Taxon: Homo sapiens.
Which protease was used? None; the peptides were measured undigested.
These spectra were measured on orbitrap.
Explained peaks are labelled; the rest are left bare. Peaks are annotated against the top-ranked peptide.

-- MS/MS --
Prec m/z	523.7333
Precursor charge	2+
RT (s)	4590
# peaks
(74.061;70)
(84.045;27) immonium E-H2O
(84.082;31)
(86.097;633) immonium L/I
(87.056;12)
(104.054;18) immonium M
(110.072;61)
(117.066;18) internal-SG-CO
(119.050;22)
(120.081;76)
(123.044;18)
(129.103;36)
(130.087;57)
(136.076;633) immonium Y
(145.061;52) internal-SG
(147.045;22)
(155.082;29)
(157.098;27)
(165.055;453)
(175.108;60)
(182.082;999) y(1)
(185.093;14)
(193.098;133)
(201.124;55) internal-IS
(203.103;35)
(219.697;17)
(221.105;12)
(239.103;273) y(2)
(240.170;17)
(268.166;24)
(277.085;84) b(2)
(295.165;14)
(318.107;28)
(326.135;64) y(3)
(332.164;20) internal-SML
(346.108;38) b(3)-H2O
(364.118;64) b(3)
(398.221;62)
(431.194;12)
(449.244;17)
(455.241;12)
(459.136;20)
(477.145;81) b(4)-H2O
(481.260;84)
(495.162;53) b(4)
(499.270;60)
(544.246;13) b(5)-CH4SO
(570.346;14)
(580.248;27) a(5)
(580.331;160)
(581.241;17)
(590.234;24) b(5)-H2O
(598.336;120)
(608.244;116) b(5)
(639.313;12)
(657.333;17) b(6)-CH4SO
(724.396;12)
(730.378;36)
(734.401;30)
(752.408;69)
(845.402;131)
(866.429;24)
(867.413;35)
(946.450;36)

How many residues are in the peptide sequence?
The peptide is 9 residues long.

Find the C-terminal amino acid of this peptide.
The residue is tyrosine (Y).

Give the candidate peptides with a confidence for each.
M[Oxidation]ESMLISGY, probability 99%

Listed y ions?
y1, y2 and y3.

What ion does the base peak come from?
m/z 182.082: y(1), the last residue (Y), charge 1+.

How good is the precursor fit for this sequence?
Expected m/z 523.7303; deviation +5.8 ppm.

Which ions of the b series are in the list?
b2, b3, b4 and b5.